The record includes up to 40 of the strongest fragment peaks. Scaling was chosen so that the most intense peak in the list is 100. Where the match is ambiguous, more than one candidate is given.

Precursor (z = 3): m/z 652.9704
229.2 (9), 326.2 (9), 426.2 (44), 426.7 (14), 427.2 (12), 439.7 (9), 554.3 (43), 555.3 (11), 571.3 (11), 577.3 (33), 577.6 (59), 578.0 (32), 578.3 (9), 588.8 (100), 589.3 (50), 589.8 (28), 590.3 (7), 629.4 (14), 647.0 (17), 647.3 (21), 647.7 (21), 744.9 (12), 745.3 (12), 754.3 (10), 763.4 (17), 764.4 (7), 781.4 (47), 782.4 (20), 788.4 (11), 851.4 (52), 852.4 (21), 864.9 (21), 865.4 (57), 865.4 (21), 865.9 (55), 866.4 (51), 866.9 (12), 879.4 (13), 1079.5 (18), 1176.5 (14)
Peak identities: 754.3 = y(7), 851.4 = y(8) +P, 426.2 = y(8)++, 1079.5 = y(10) +PM, 1176.5 = y(11) +P, 588.8 = y(11)++, 744.9 = y(15)++, 865.4 = y(18)++ +PSG, 577.6 = y(18)+++, 781.4 = b(9), 439.7 = b(10)++ +P, 763.4 = b(9)-H2O, 647.3 = prec-H2O+++, 782.4 = b(9) 13C, 852.4 = y(8) 13C
Leading candidate: QVPSGPSGAPPMPGGPHSYH
How sure: highly likely, 90%
Modifications: none
Calculated monoisotopic mass: 1955.8948 Da
Matched intensity: 49%
Bonds covered: 6 of 19
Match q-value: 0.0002
Protein: MAPK-interacting and spindle-stabilizing protein-like (MAPK1IP1L, Q8NDC0)
Residues: 226-245
Protein's organism: Homo sapiens
Residues the ladder does not order: Q1-V2, P3-G5, P6-A9, P11-M12, G14-H20

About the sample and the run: Source organism: Homo sapiens. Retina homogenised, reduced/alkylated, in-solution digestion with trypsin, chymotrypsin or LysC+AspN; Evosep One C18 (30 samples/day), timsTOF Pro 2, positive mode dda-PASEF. Sample conditions: material: neural retina; clinical group: healthy (no visual impairment). Protein digestion was performed with chymotrypsin. The spectra were recorded on timsTOF Pro 2. Expect fragment mass errors of up to 0.5 m/z.